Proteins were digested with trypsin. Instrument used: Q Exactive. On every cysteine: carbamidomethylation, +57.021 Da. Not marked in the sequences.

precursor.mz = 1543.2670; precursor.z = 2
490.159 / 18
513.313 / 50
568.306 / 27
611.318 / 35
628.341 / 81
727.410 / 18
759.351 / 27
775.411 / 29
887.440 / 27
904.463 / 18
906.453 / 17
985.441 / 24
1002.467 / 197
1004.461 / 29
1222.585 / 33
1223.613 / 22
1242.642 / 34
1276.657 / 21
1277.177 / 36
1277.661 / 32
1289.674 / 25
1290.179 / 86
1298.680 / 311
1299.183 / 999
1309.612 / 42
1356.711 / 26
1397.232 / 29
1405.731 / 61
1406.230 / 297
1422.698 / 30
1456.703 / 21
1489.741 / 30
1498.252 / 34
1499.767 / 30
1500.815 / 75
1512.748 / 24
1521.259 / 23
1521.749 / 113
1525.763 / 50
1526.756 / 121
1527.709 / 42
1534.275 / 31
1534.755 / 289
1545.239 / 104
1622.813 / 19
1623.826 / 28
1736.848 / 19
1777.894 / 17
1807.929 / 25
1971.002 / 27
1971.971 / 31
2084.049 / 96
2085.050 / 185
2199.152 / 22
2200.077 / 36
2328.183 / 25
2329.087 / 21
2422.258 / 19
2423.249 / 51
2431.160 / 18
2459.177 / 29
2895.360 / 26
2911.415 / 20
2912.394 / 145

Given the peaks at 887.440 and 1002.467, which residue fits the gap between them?
Subtraction gives 115.027, which matches the residue mass of aspartate (D) (115.027).

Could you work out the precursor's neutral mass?
Take the m/z, subtract 1.00728, multiply what remains by 2, and you get 3084.519 Da.

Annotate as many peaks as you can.
628.341 -> y6, 775.411 -> y7, 906.453 -> y8, 1222.585 -> y12, 1309.612 -> y13, 1422.698 -> y14, 1521.749 -> y15, 1622.813 -> y16, 1736.848 -> y17, 1807.929 -> y18, 904.463 -> y18²⁺, 1971.002 -> y19, 2084.049 -> y20, 1298.680 -> y24²⁺, 1405.731 -> y26²⁺, 490.159 -> b4, 759.351 -> b6, 887.440 -> b7, 1002.467 -> b8, 2911.415 -> b27, 611.318 -> y6-NH3, 1289.674 -> y24-H2O²⁺, 1290.179 -> y24-NH3²⁺, 1397.232 -> y26-NH3²⁺, 985.441 -> b8-NH3, 1534.275 -> parent-H2O²⁺, 1534.755 -> parent-NH3²⁺, 513.313 -> int. DIRK, 1623.826 -> y16 13C, 2085.050 -> y20 13C

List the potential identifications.
CDVDIRKDLYANTVLSGGTTMFPGIADR (prob. 90%)

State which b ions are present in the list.
b4, b6, b7, b8 and b27.

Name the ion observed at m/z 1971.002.
Ion y19 is the peak at m/z 1971.002: the last 19 residues (YANTVLSGGTTMFPGIADR), charge 1+.

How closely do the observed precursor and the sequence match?
From the calculated m/z, 1543.2577, an error of +6.0 ppm follows.